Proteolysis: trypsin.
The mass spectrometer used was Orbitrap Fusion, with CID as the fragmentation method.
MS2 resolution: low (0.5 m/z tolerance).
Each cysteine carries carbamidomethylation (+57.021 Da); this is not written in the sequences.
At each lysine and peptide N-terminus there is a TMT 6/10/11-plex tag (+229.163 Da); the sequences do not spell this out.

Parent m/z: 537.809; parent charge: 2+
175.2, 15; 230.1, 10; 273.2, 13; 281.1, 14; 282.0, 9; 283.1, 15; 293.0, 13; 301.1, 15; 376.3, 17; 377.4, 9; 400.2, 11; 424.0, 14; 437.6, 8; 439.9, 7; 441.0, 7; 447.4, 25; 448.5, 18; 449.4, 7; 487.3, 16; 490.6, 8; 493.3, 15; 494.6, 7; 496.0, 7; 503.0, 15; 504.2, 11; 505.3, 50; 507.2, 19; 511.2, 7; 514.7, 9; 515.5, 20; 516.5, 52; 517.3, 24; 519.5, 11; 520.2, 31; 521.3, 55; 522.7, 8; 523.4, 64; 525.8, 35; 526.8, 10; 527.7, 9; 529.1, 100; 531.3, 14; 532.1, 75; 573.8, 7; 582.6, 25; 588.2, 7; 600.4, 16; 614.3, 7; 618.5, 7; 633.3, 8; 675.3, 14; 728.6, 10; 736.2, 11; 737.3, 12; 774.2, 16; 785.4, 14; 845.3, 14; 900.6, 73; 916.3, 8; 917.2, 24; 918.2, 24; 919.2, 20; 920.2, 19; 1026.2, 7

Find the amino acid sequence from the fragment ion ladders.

At charge 2+, a precursor m/z of 537.809 gives a neutral mass of 1073.603 Da.

From the C-terminus, the y series, with water plus one proton (19.018) as its origin:
y1 175.2: +156.2 = R
y? 588.2: +413.0 = unidentified residues
y? 675.3: +87.1 = S
y? 774.2: +98.9 = V
Gap between the last y ion and the whole peptide (MH+): 300.4 = A with the terminal +229.16

Series: b; read from: N-terminus; start: a proton (1.007):
b1 301.1: +300.1 = A with the terminal +229.16
b2 400.2: +99.1 = V
b3 487.3: +87.1 = S
b4 600.4: +113.1 = L/I
b6 785.4: +185.0 = a gap, perhaps A + N, or G + Q
b7 900.6: +115.2 = D
The gap from the last b ion to the whole peptide (MH+, less water) is 156.0, which corresponds to R

Together the steps give AVSL(185.0 Da)DR, with each open stretch written as its mass. Read L as L or I.

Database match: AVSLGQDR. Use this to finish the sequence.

185.0: GQ, 185.080 by calculation
Whole peptide: calculated 1073.603 Da, measured 1073.603.

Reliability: very strong, 98%
What each peak is: 175.2 = y1, 273.2 = a1, 301.1 = b1, 400.2 = b2, 487.3 = b3, 529.1 = precursor-H2O(2+), 588.2 = y5, 600.4 = b4, 675.3 = y6, 774.2 = y7, 785.4 = b6, 900.6 = b7